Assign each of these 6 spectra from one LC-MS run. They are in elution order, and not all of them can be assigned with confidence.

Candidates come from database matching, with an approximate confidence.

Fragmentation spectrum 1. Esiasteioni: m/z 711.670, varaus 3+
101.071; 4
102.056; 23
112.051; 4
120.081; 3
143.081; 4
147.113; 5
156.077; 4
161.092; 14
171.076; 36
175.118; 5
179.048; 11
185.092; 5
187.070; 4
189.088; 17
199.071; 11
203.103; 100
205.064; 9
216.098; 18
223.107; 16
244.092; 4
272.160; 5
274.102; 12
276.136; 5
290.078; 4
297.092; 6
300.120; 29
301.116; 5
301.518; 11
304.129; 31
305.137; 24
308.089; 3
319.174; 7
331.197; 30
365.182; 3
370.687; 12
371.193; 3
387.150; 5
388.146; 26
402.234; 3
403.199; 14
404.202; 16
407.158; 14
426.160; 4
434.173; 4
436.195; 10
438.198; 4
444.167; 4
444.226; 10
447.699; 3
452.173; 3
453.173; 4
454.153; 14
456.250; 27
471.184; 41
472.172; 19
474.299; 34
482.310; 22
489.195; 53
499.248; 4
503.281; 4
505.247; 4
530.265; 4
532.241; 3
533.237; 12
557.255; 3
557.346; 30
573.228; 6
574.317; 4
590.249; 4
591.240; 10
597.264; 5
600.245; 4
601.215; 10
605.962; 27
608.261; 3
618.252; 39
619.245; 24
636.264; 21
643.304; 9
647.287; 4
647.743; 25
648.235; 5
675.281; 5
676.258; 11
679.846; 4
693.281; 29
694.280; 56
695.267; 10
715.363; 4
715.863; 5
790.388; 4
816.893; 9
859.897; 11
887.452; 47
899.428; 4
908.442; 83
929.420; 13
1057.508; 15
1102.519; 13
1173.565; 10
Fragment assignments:
* 147.113 = y1 +K
* 331.197 = y3 +PS
* 402.234 = y4 +A
* 503.281 = y5 +T
* 574.317 = y6 +A
* 790.388 = y8 +SE
* 887.452 = y9 +P
* 444.226 = y9^2
* 1102.519 = y11 +SQ
* 1173.565 = y12 +A
* 679.846 = y13^2 +K(+57.02)
* 715.363 = y14^2 +A
* 859.897 = y17^2 +SSD
* 908.442 = y18^2 +P
* 605.962 = y18^3
* 189.088 = b2 +TS
* 499.248 = y10-H2O^2
* 899.428 = y18-H2O^2
* 171.076 = b2-H2O
* 300.120 = b3-H2O
* 161.092 = a2
* 274.102 = internal SDA
* 387.150 = internal PSSD
* 557.255 = internal PSEATA
* 643.304 = internal PSSDAK(+57.02)
* 101.071 = Q immonium
* 102.056 = E immonium
* 715.863 = y14^2+i
Peptide call: TSEPSSDAK(+57.02)ASQPSEATAPSK - fairly confident, 90%

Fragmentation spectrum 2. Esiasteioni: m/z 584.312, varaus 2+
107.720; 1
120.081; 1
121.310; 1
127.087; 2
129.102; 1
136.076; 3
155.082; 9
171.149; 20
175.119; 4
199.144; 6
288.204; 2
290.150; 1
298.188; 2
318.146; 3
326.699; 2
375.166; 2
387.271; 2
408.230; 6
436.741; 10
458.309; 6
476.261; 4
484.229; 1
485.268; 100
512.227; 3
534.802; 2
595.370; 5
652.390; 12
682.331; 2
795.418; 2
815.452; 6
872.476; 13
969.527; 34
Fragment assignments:
* 175.119 = y1 +R
* 288.204 = y2 +I
* 387.271 = y3 +V
* 458.309 = y4 +A
* 155.082 = b2-H2O
* 120.081 = F immonium
Peptide call: ATM(+15.99)FGSVAVIR - leaning, 75%

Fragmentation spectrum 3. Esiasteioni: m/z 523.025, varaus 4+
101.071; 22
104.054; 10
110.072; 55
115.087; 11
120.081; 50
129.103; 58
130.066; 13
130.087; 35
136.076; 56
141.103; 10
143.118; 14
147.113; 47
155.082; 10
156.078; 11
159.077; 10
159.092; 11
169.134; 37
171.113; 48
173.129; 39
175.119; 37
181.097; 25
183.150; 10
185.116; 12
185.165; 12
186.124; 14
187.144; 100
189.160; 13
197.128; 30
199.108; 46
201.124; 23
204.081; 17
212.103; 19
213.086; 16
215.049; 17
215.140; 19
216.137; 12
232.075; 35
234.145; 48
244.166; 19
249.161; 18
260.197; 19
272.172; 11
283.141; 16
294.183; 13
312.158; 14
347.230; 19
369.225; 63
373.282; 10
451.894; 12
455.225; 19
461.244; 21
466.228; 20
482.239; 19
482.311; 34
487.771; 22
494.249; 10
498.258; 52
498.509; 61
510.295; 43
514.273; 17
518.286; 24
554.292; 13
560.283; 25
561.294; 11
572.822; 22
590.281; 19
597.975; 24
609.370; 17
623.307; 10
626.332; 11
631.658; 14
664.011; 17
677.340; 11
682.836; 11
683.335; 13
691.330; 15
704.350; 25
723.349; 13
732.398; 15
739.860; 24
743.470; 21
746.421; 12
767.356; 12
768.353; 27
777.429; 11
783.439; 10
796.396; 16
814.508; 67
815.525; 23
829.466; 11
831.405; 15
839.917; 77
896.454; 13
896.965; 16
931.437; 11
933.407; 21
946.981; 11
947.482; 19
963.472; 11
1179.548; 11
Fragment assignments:
* 147.113 = y1 +K
* 234.145 = y2 +S
* 347.230 = y3 +L
* 510.295 = y4 +Y
* 609.370 = y5 +V
* 746.421 = y6 +H
* 963.472 = y8 +GC(+57.02)
* 482.239 = y8^2
* 1179.548 = y10 +TD
* 590.281 = y10^2
* 682.836 = y11^2 +K(+57.02)
* 739.860 = y12^2 +N
* 796.396 = y13^2 +I
* 839.917 = y14^2 +S
* 560.283 = y14^3
* 896.454 = y15^2 +I
* 597.975 = y15^3
* 946.981 = y16^2 +T
* 631.658 = y16^3
* 664.011 = y17^3 +P
* 498.258 = y17^4
* 197.128 = b2 +VP
* 494.249 = b13^3
* 129.103 = y1-H2O
* 130.087 = y1-NH3
* 216.137 = y2-H2O
* 831.405 = y14-NH3^2
* 169.134 = a2
* 110.072 = H immonium
* 136.076 = Y immonium
* 498.509 = y17^4+i
* 683.335 = y11^2+i
* 947.482 = y16^2+i
Peptide call: VPTISINK(+57.02)TDGC(+57.02)HVYLSK - fairly confident, 90%

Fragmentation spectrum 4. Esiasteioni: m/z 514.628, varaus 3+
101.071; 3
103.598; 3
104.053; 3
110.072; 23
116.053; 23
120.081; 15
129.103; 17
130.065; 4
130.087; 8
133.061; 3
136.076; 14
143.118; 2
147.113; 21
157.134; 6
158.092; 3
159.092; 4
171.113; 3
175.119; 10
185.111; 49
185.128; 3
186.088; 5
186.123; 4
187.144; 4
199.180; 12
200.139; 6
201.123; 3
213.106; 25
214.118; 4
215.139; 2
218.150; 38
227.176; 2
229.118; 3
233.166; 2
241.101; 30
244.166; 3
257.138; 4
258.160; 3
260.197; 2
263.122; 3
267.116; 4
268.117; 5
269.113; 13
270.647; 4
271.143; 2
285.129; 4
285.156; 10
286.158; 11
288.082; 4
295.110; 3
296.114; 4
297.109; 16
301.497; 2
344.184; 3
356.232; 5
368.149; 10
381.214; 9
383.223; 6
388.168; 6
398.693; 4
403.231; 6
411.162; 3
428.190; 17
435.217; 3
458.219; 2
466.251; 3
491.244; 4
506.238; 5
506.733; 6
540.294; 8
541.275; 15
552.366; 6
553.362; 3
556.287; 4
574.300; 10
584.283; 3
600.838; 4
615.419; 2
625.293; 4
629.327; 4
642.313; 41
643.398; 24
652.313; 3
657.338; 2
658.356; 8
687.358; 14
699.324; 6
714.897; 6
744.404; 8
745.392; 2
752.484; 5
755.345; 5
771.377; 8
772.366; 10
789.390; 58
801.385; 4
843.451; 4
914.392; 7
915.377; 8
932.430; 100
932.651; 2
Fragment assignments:
* 147.113 = y1 +K
* 260.197 = y2 +L
* 187.144 = y3^2 +L
* 615.419 = y5 +K(+57.02)G
* 752.484 = y6 +H
* 600.838 = y10^2
* 658.356 = y11^2 +D
* 714.897 = y12^2 +L
* 227.176 = b2 +IL
* 129.103 = y1-H2O
* 130.087 = y1-NH3
* 381.214 = b4-H2O
* 199.180 = a2
* 110.072 = H immonium
* 136.076 = Y immonium
Peptide call: ILDGDLYHK(+57.02)GLLK - doubtful, 35%

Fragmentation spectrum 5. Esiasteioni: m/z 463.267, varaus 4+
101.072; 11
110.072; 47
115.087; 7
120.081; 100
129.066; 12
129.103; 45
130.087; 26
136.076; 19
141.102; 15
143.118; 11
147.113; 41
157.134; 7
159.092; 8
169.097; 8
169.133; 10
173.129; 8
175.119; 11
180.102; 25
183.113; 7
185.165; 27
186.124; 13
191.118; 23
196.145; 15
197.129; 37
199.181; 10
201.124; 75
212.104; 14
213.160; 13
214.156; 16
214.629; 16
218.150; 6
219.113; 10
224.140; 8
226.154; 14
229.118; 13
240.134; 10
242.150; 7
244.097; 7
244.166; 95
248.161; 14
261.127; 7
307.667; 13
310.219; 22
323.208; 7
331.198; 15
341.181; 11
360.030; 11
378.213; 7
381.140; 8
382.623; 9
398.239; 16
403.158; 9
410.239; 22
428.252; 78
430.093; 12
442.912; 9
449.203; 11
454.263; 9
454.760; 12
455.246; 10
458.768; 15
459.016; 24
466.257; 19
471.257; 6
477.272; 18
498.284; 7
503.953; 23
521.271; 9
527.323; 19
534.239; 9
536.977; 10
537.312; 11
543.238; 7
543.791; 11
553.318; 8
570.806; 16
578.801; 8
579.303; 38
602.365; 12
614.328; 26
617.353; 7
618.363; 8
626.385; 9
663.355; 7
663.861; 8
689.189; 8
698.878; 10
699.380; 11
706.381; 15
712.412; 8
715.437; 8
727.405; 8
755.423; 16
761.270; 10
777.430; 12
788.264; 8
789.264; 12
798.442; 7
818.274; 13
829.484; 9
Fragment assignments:
* 147.113 = y1 +K
* 248.161 = y2 +T
* 477.272 = y4 +TQ
* 614.328 = y5 +H
* 307.667 = y5^2
* 727.405 = y6 +L
* 798.442 = y7 +A
* 521.271 = y9^2 +DQ
* 570.806 = y10^2 +V
* 663.355 = y11^2 +K(+57.02)
* 698.878 = y12^2 +A
* 466.257 = y12^3
* 755.423 = y13^2 +L
* 503.953 = y13^3
* 378.213 = y13^4
* 536.977 = y14^3 +V
* 242.150 = b2 +QI
* 129.103 = y1-H2O
* 130.087 = y1-NH3
* 180.102 = y3-NH3^2
* 455.246 = y8-NH3^2
* 224.140 = b2-H2O
* 323.208 = b3-H2O
* 454.263 = b8-NH3^2
* 553.318 = b10-H2O^2
* 101.072 = a1
* 214.156 = a2
* 458.768 = precursor-H2O^4
* 459.016 = precursor-NH3^4
* 617.353 = precursor^3
* 471.257 = internal AK(+57.02)VD
* 110.072 = H immonium
* 537.312 = y14^3+i
* 663.861 = y11^2+i
* 699.380 = y12^2+i
Peptide call: QIVLAK(+57.02)VDQALHTQTK - fairly confident, 90%

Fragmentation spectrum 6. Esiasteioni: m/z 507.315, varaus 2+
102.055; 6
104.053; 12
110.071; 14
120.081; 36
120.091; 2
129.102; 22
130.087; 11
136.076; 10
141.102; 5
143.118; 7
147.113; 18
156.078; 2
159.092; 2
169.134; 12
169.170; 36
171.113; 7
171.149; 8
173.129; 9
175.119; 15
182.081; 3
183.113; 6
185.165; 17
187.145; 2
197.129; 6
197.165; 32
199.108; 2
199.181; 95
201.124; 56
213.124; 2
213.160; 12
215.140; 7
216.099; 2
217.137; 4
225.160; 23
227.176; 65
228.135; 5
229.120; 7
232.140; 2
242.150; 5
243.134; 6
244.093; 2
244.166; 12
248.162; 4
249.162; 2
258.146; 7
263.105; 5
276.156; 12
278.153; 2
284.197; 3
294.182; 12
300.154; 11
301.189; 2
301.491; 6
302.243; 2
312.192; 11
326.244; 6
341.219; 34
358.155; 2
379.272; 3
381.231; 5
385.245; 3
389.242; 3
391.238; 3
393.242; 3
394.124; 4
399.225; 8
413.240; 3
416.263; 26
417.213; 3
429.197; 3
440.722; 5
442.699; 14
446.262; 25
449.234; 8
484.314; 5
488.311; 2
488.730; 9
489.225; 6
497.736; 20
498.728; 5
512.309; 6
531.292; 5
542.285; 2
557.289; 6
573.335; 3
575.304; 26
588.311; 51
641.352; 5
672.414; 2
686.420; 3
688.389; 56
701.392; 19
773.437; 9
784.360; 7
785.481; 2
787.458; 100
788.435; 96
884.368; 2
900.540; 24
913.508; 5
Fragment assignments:
* 147.113 = y1 +K
* 276.156 = y2 +E
* 389.242 = y3 +L
* 446.262 = y4 +G
* 575.304 = y5 +E
* 688.389 = y6 +L
* 787.458 = y7 +V
* 900.540 = y8 +L
* 227.176 = b2 +IL
* 326.244 = b3 +V
* 129.102 = y1-H2O
* 130.087 = y1-NH3
* 258.146 = y2-H2O
* 557.289 = y5-H2O
* 199.181 = a2
* 300.154 = internal LEG
* 399.225 = internal VLEG
* 413.240 = internal LEGL
* 429.197 = internal EGLE
* 102.055 = E immonium
Peptide call: ILVLEGLEK - confident, 99%

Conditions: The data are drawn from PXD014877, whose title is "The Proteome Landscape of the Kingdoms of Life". Sample details: organism: Gallus gallus; fraction: high-pH fraction 7. Peptides were produced with trypsin as the protease. The spectra come from Q Exactive, and fragmentation was by HCD.